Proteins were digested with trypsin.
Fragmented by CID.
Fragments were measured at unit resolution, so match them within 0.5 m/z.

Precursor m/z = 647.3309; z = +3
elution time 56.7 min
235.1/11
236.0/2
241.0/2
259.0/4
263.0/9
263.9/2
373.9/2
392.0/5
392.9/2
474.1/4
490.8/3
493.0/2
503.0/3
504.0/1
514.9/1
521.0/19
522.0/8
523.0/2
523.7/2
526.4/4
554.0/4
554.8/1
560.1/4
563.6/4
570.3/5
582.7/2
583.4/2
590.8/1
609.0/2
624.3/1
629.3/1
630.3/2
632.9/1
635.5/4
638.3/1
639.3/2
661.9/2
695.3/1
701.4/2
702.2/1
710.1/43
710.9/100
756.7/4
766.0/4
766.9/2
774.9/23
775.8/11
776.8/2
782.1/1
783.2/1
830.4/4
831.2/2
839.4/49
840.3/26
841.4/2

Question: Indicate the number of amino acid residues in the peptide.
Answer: 19 residues.

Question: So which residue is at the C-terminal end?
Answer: The residue is lysine (K).

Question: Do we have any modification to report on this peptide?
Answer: Modifications to report: none.

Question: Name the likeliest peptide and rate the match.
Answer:
1) DFEEPGTLAPTGLHLGGTK (prob. 99%)

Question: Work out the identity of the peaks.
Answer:
* 235.1 = a2+
* 263.0 = b2+
* 392.0 = b3+
* 392.9 = b3+ iso1
* 490.8 = y10++
* 503.0 = b4-H2O+
* 504.0 = b4-H2O+ iso1
* 521.0 = b4+
* 522.0 = b4+ iso1
* 526.4 = y11++
* 661.9 = y14++
* 710.1 = y15++
* 774.9 = y16++
* 839.4 = y17++

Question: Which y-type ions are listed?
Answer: y10, y11, y14, y15, y16 and y17.